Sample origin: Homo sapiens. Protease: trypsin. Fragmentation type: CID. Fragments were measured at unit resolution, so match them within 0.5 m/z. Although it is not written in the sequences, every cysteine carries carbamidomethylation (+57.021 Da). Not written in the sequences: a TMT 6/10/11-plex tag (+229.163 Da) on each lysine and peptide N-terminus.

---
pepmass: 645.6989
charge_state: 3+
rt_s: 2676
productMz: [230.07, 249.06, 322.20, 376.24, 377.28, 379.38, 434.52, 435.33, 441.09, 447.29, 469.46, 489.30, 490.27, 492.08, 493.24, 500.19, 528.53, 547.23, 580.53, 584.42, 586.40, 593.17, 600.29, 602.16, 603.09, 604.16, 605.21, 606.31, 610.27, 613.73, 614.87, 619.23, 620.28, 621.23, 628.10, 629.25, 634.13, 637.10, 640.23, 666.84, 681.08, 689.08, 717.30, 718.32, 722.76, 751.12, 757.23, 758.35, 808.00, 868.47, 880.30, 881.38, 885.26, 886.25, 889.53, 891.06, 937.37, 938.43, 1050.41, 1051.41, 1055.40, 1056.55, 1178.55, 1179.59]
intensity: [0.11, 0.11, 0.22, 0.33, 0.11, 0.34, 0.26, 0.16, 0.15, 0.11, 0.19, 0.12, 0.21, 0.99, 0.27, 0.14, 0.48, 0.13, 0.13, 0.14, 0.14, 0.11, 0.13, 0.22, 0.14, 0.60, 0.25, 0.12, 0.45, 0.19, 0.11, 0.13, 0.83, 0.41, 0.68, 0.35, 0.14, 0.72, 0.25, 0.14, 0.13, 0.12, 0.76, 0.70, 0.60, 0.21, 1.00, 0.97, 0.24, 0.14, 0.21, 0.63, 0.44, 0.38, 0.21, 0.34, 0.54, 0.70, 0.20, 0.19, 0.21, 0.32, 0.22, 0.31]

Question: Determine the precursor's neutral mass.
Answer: It comes to 1934.075 Da, via (m/z − 1.00728) × 3.

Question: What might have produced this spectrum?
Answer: FINLYGLQHQGIFR, 0.99

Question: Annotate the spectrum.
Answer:
490.27,b2
492.08,y4
493.24,y4 M+1
500.19,y8^2
528.53,y9^2
602.16,y5-18
604.16,b3
605.21,b3 M+1
610.27,y10^2
620.28,y5
621.23,y5 M+1
717.30,b4
722.76,b10^2
757.23,y6
880.30,b5
881.38,b13^2
885.26,y7
937.37,b6
1050.41,b7
1055.40,y9
1178.55,b8

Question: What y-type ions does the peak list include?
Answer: y4, y5, y6, y7, y8, y9 and y10.

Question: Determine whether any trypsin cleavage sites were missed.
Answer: None.

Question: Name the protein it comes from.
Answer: SLIT-ROBO Rho GTPase-activating protein 1 (SRGAP1, Q7Z6B7), residues 529 to 542.

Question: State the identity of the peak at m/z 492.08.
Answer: The signal at m/z 492.08 corresponds to y4, namely the last 4 residues (GIFR), charge 1+.